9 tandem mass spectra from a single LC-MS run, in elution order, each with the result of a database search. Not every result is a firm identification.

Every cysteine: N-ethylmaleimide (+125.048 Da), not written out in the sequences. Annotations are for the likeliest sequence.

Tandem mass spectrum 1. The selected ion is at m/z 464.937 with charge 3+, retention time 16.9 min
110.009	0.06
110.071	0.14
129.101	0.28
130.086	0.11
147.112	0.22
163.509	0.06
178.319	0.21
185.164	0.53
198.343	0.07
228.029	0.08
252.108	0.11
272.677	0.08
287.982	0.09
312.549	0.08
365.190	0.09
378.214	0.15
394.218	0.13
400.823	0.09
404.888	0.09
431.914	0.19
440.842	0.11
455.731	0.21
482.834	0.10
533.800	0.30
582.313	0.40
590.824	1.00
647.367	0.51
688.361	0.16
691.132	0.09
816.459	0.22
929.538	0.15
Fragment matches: 590.824 y10^2+; 185.164 a2; 647.367 y11^2+; 582.313 y10-NH3^2+; 533.800 y9^2+; 129.101 y1-H2O; 816.459 y7; 147.112 y1; 431.914 y11^3+; 688.361 y6; 929.538 y8; 110.071 H immonium; 394.218 y10^3+; 252.108 internal-NH; 130.086 y1-NH3; 365.190 internal-INH
Best hit: VINHLKEQGVQK - 99%
Elemental formula: C61H105N19O18
Backbone bonds with an ion: 7 of 11

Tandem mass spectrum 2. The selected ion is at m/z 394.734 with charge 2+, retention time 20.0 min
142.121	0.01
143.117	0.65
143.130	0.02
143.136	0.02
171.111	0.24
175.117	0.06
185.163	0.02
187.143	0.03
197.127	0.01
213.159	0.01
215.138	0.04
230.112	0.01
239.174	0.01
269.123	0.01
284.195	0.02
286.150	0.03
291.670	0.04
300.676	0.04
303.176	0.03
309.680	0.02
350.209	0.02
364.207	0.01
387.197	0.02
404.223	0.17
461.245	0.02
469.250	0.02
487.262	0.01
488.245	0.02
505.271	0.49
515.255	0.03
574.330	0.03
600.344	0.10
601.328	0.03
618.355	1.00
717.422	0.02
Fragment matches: 618.355 y5; 143.117 a2; 505.271 y4; 171.111 b2; 404.223 y3; 600.344 y5-H2O; 175.117 y1; 215.138 internal-LT; 300.676 y5-H2O^2+; 187.143 internal-LT-CO; 303.176 y2; 286.150 y2-NH3; 601.328 y5-NH3; 717.422 y6; 350.209 y6-H2O^2+; 387.197 y3-NH3; 185.163 internal-VL-CO; 309.680 y5^2+; 284.195 b3; 488.245 y4-NH3; 487.262 y4-H2O; 230.112 internal-TQ; 213.159 internal-VL; 197.127 internal-LT-H2O
Best hit: AVLTTQR - 98%
Elemental formula: C33H61N11O11
Backbone bonds with an ion: 6 of 6

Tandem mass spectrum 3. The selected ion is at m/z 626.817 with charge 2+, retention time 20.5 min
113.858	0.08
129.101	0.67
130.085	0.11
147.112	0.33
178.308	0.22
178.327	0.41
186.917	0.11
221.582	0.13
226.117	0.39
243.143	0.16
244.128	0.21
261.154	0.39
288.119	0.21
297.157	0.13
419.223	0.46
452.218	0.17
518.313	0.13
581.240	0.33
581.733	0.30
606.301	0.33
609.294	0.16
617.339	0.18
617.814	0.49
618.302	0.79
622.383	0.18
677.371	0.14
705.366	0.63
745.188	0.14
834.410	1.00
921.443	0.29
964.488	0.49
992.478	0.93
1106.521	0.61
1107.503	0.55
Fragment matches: 834.410 b8; 992.478 b10; 618.302 p-NH3^2+; 129.101 y1-H2O; 705.366 b7; 1106.521 b11; 617.814 p-H2O^2+; 964.488 a10; 419.223 y4; 261.154 y2; 606.301 b6; 147.112 y1; 921.443 b9; 288.119 internal-ESA; 244.128 y2-NH3; 452.218 b9-H2O^2+; 243.143 y2-H2O; 677.371 a7; 130.085 y1-NH3
Best hit: RSFGSAVESANK - 95%
Elemental formula: C52H85N17O19
Backbone bonds with an ion: 6 of 11

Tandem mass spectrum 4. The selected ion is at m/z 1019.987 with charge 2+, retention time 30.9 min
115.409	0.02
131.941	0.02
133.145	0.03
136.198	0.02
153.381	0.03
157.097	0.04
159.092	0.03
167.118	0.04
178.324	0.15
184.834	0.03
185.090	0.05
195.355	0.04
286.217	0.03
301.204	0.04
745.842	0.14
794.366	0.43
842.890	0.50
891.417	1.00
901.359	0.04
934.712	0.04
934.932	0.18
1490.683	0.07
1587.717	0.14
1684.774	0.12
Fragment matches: 891.417 y19^2+; 842.890 y18^2+; 794.366 y8; 934.932 y20^2+; 1587.717 y17; 745.842 y16^2+; 1684.774 y18; 1490.683 y16; 185.090 internal-SP; 157.097 internal-SP-CO
Best hit: AVSPPPPPASADASTSSGSNNK - 90%
Elemental formula: C84H135N25O34
Backbone bonds with an ion: 6 of 21

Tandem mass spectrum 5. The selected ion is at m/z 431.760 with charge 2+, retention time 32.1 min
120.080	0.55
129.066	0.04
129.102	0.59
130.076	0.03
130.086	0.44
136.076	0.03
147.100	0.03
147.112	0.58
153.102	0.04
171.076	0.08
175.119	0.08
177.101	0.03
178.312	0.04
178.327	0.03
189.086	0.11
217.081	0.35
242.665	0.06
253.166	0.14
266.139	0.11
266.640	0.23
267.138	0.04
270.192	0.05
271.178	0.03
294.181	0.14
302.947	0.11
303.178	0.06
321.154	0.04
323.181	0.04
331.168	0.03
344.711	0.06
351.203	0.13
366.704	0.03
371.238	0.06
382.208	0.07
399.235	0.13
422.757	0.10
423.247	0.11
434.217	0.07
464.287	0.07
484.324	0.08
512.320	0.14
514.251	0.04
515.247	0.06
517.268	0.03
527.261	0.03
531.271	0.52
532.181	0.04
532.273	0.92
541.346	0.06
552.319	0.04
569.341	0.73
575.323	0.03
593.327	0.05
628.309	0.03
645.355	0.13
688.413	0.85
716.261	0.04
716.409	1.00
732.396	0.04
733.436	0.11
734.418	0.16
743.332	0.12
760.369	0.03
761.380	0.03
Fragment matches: 716.409 b6; 688.413 a6; 569.341 b5; 129.102 y1-H2O; 147.112 y1; 120.080 F immonium; 130.086 y1-NH3; 294.181 y2; 512.320 b4; 253.166 b2-NH3; 351.203 y3; 399.235 b3; 423.247 p-NH3^2+; 422.757 p-H2O^2+; 484.324 a4; 464.287 y4; 382.208 b3-NH3; 541.346 a5; 371.238 a3; 270.192 b2; 593.327 y5; 552.319 b5-NH3; 366.704 y6-NH3^2+; 575.323 y5-H2O
Best hit: LREIGFK - 80%

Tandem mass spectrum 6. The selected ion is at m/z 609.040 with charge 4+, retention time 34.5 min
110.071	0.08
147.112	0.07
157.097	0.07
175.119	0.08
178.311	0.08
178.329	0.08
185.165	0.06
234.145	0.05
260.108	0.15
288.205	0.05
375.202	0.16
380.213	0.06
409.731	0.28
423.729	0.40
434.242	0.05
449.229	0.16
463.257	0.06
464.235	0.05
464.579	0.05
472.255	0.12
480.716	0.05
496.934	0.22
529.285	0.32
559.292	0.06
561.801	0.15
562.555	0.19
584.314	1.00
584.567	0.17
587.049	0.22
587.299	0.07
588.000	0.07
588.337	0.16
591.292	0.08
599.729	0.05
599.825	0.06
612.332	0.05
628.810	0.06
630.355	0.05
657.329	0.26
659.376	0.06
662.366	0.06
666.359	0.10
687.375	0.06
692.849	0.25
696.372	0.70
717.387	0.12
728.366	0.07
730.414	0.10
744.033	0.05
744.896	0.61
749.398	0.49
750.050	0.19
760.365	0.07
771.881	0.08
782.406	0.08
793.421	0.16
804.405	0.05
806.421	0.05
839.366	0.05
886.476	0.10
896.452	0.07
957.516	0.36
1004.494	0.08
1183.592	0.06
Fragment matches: 657.329 y12^2+; 692.849 y13^2+; 771.881 y15^2+; 175.119 y1; 760.365 b8; 728.366 y14^2+; 628.810 y11^2+; 480.716 b10-H2O^2+
Best hit: SREGSVSGMSAAGESDIGTPRPER - 90%
Elemental formula: C96H161N33O39S
Backbone bonds with an ion: 7 of 23

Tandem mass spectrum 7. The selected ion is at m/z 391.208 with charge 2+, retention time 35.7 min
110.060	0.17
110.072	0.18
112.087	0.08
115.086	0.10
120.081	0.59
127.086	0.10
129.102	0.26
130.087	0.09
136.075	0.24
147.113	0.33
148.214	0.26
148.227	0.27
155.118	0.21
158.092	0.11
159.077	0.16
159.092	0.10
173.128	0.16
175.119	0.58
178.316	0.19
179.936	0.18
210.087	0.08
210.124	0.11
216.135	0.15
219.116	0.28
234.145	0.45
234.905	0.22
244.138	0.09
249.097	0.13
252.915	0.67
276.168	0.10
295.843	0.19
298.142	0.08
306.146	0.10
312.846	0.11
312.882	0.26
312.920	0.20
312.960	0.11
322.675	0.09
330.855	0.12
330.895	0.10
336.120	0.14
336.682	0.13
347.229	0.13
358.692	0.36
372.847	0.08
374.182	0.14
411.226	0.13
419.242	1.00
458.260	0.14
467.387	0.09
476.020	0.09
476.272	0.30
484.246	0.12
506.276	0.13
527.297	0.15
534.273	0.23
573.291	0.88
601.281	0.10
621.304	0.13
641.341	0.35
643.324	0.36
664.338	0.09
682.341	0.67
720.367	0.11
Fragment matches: none
Best hit: unknown

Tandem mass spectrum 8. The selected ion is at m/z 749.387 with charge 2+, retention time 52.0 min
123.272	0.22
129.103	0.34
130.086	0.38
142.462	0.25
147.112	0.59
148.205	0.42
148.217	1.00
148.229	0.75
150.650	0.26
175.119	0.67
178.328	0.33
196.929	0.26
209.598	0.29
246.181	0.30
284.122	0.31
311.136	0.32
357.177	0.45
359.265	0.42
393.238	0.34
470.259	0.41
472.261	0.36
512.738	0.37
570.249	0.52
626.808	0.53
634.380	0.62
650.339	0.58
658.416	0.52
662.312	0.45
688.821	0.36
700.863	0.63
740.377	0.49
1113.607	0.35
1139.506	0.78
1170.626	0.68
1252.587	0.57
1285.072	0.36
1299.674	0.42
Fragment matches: none
Best hit: no peptide assigned

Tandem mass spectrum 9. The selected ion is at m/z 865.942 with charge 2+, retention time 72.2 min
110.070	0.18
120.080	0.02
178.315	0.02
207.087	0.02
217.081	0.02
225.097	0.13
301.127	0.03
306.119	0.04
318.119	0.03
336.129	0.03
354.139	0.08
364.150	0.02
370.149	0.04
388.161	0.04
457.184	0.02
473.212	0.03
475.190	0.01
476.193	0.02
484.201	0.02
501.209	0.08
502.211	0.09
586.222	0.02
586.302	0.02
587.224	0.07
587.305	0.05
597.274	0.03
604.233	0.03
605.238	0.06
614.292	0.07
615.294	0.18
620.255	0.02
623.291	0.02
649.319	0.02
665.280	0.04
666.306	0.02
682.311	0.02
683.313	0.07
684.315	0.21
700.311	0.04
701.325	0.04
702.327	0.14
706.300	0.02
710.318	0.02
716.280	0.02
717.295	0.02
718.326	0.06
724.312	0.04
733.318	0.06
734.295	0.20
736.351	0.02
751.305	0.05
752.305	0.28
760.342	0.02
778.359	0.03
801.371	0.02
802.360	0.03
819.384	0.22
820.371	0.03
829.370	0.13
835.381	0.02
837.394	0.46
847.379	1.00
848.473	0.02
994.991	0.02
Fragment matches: none
Best hit: no peptide assigned

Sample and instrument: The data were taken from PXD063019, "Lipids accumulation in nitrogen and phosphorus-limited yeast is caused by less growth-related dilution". The study covers Yarrowia lipolytica and Rhodotorula toruloides. The protease used was trypsin. Precursors were fragmented using HCD.